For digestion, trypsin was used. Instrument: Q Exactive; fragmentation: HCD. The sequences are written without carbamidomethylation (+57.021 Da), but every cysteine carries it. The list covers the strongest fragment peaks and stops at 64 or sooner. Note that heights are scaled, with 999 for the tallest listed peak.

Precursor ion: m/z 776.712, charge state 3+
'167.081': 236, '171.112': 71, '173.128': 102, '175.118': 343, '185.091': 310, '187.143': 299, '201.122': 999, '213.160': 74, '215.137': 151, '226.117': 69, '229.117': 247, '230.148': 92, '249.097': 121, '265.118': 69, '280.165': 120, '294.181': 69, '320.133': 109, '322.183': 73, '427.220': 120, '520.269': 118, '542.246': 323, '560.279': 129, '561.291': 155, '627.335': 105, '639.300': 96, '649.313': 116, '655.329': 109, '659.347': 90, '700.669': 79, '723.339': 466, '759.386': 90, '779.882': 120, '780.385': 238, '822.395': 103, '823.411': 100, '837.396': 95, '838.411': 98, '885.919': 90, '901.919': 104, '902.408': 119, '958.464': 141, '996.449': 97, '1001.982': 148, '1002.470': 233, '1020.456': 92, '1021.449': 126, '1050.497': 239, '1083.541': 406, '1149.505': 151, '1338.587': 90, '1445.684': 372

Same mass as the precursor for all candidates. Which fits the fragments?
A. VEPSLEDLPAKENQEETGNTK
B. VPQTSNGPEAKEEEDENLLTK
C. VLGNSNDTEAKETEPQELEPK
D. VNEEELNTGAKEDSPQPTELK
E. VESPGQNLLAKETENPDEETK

Pick A, VEPSLEDLPAKENQEETGNTK.

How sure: very strong
Peak assignments: y5 520.269; y6 649.313; y9 1020.456; y10 1149.505; y11^2 639.300; y13 1445.684; y13^2 723.339; y14^2 779.882; y15^2 837.396; y16^2 901.919; y17^2 958.464; y18^2 1001.982; y19^2 1050.497; y19^3 700.669; b2 229.117; b6 655.329; y2-H2O 230.148; a2 201.122; a6 627.335; PS-H2O internal 167.081; PS internal 185.091; EPSL internal 427.220; PSLED internal 542.246